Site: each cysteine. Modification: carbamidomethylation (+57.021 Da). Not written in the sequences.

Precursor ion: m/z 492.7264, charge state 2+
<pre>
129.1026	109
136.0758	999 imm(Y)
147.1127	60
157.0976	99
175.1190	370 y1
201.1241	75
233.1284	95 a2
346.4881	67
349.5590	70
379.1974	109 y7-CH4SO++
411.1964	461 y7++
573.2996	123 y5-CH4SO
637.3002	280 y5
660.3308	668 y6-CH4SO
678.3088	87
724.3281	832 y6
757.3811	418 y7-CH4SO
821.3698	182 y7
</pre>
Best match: YPSSM[+15.9949]VER (99%)
Modifications: oxidation on M5 | Bond coverage: 4 of 7 | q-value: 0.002 | Organism: Solanum lycopersicum | Observed mass: 983.438 Da | Order taken from the database: S4-E7

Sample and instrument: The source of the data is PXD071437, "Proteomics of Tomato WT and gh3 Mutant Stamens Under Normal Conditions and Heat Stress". Sample: Solanum lycopersicum. The sample: strain: Micro-Tom; material: stamens from 10 mm floral buds. Proteins were digested with trypsin. The spectra were recorded on Q Exactive.